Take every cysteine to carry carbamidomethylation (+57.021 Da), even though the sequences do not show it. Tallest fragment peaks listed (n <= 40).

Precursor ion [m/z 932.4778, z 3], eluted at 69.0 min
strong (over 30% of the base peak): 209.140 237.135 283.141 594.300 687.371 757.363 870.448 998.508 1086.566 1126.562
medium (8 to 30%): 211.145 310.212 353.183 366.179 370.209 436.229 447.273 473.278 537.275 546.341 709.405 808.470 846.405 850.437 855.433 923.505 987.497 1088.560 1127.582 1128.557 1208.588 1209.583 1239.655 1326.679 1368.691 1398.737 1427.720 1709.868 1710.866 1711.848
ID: HVPIVYVDYPGQTSLQQIYGTFNR
Conf.: firm, 99%
Mods: none | Formula: C129H191N33O37 | Cleavages seen: 17 of 23 | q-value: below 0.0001 | Observed mass: 2794.412 Da
Fragment matches: 209.140 -> a(2), 211.145 -> int(PI), 237.135 -> b(2), 283.141 -> int(PGQ), 310.212 -> int(VPI), 370.209 -> int(LQQ), 436.229 -> y(3), 447.273 -> b(4), 473.278 -> int(PIVY), 537.275 -> y(4), 546.341 -> b(5), 594.300 -> y(5), 687.371 -> int(PIVYVD), 709.405 -> b(6), 757.363 -> y(6), 808.470 -> b(7), 855.433 -> y(15)^2, 870.448 -> y(7), 923.505 -> b(8), 998.508 -> y(8), 1086.566 -> b(9), 1126.562 -> y(9), 1239.655 -> y(10), 1326.679 -> y(11), 1368.691 -> b(12), 1427.720 -> y(12), 1709.868 -> y(15), 1710.866 -> y(15) iso1

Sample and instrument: Digestion was done with trypsin. Fragmentation technique: HCD.